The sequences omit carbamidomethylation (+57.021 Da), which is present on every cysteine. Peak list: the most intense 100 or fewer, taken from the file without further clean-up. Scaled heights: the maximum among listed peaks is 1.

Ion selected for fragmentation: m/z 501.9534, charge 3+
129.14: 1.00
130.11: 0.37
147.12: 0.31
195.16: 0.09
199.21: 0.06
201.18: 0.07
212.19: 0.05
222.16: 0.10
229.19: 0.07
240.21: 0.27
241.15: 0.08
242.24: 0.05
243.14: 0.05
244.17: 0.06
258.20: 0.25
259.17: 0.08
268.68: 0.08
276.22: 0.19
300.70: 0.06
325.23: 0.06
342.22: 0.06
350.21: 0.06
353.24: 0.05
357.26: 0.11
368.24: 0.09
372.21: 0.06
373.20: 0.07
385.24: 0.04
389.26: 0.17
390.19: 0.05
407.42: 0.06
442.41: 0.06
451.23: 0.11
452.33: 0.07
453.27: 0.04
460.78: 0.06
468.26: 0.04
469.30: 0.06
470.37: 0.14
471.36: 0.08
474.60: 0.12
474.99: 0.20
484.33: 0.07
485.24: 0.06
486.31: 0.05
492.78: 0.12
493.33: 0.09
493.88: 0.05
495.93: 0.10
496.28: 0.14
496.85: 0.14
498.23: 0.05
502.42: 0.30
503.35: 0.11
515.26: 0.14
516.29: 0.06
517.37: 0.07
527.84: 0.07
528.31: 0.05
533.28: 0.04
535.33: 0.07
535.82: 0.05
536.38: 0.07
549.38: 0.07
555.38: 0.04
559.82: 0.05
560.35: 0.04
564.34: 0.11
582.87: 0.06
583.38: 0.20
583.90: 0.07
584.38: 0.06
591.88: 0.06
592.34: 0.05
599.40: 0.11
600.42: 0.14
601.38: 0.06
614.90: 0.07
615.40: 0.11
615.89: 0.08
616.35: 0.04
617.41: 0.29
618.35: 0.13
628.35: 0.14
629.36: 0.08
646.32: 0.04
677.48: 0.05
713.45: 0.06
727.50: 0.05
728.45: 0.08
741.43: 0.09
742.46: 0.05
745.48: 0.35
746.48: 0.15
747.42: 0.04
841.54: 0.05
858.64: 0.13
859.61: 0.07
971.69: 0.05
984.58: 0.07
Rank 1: EKQM[Oxidation]IIKDILEK - high
Formula: C66H118N16O21S; Calculated mass: 1502.8378 Da; Error: +0.4 ppm; Matched intensity: 45%; Neutral mass: 1502.838 Da
Annotation:
129.14,y1-H2O
147.12,y1
195.16,y3^2
240.21,b2-H2O
258.20,b2
276.22,y2
368.24,b3-H2O
389.26,y3
390.19,y3 13C
484.33,y4-H2O
492.78,b8-H2O^2
496.28,prec-H2O^3
515.26,b4-H2O
533.28,b4
599.40,y5-H2O
600.42,y5-NH3
601.38,y5-NH3 13C
617.41,y5
618.35,y5 13C
628.35,b5-H2O
646.32,b5
741.43,b6-H2O
745.48,y6
746.48,y6 13C
858.64,y7
859.61,y7 13C
971.69,y8
984.58,b8-H2O

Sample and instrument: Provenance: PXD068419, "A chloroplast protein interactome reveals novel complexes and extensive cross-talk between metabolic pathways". The sample derives from Chlamydomonas reinhardtii. Conditions of this sample: material: cells; genotype: expressing Venus-3xFLAG-tagged chloroplast protein; treatment: anti-FLAG affinity purification; medium: TP medium, air bubbling, 150 umol photons m-2 s-1 light; extract: FLAG pull-down eluate, in-gel tryptic digest. Peptides were produced with trypsin as the protease. Instrument: Orbitrap Fusion Lumos. The fragment scans are low resolution (about ±0.5 m/z).